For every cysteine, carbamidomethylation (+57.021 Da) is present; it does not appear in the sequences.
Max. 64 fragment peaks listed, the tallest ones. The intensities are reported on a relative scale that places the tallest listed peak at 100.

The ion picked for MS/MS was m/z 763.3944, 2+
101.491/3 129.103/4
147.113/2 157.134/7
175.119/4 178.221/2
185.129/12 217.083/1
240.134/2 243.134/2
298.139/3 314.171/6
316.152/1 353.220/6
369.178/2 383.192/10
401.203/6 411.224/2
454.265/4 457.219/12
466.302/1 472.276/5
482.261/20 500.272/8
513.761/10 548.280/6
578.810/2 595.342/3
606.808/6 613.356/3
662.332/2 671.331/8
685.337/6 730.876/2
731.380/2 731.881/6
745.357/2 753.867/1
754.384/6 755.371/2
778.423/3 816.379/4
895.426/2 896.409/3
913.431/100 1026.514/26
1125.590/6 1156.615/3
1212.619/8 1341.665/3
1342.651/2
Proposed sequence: ALESVLPMHSASQR [0.99]
Bond coverage: 9 of 13
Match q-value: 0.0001
Observed mass: 1524.774 Da
Marked peaks:
101.491/3(?) 129.103/4(?)
147.113/2(?) 157.134/7(a2)
175.119/4(y1) 178.221/2(?)
185.129/12(b2) 217.083/1(ES internal)
240.134/2(?) 243.134/2(LE internal)
298.139/3(ESV-H2O internal) 314.171/6(b3)
316.152/1(ESV internal) 353.220/6(?)
369.178/2(?) 383.192/10(b4-H2O)
401.203/6(b4) 411.224/2(?)
454.265/4(?) 457.219/12(y8^2+)
466.302/1(?) 472.276/5(a5)
482.261/20(b5-H2O) 500.272/8(b5)
513.761/10(y9^2+) 548.280/6(y5)
578.810/2(?) 595.342/3(b6-H2O)
606.808/6(y11^2+) 613.356/3(b6)
662.332/2(y12-H2O^2+) 671.331/8(y12^2+)
685.337/6(y6) 730.876/2(?)
731.380/2(?) 731.881/6(?)
745.357/2(?) 753.867/1(?)
754.384/6(precursor-H2O^2+) 755.371/2(?)
778.423/3(?) 816.379/4(y7)
895.426/2(y8-H2O) 896.409/3(y8-NH3)
913.431/100(y8) 1026.514/26(y9)
1125.590/6(y10) 1156.615/3(?)
1212.619/8(y11) 1341.665/3(y12)
1342.651/2(y12 M+1)

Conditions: Sample details: run type: standard; material: synthetic tryptic peptide pool. Mass spectrometer: Orbitrap Fusion ETD. Fragmentation method: HCD. Material: synthetic peptides.